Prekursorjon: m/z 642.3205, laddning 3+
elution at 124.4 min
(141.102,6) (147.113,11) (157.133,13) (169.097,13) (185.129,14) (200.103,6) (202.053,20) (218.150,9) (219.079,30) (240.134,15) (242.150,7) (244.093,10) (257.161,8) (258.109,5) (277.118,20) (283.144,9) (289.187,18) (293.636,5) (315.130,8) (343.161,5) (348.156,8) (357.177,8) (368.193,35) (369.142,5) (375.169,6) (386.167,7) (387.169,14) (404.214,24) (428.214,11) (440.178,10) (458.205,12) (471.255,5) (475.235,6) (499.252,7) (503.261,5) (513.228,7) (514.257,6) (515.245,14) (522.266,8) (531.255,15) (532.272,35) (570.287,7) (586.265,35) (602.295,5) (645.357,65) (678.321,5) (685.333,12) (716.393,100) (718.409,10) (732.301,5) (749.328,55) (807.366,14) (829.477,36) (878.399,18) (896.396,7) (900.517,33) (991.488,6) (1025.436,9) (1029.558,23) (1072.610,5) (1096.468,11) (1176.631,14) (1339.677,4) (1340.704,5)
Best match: AM[Oxidation]PAAQYFEAIALQDAAK, 99%
Modifications: oxidation on M2
Bond coverage: 15 of 17
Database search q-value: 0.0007
Source protein: Thiol:disulfide interchange protein (B9G79_14560, A0A1Z3NB67)
Location: 147-164
Measured neutral mass: 1923.940 Da
Order not fixed by the main ion series: A1-M2, P3-A4
Labelled peaks: 147.113 is y1+, 218.150 is y2+, 289.187 is y3+, 404.214 is y4+, 532.272 is y5+, 645.357 is y6+, 716.393 is y7+, 829.477 is y8+, 900.517 is y9+, 1029.558 is y10+, 1176.631 is y11+, 1339.677 is y12+, 219.079 is b2+, 387.169 is b4+, 458.205 is b5+, 586.265 is b6+, 749.328 is b7+, 896.396 is b8+, 1025.436 is b9+, 1096.468 is b10+, 514.257 is y5-H2O+, 515.245 is y5-NH3+, 522.266 is b6-CH4SO+, 685.333 is b7-CH4SO+, 732.301 is b7-NH3+, 141.102 is internal PA-CO, 157.133 is internal AI-CO, 169.097 is internal PA, 185.129 is internal AI, 200.103 is internal AQ, 240.134 is internal PAA, 242.150 is internal LQ, 244.093 is internal QD, 258.109 is internal DAA, 277.118 is internal FE, 315.130 is internal QDA, 348.156 is internal FEA, 357.177 is internal LQD, 368.193 is internal PAAQ, 386.167 is internal QDAA, 428.214 is internal ALQD, 440.178 is internal YFE, 531.255 is internal PAAQY, 678.321 is internal PAAQYF

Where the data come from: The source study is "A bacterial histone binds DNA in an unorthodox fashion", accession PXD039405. The sample: organism: Bdellovibrio bacteriovorus; material: cells; extract: whole cell extract; method: Q Exactive, HCD, 120 min gradient. The sample was digested using trypsin. Fragmentation mode: HCD.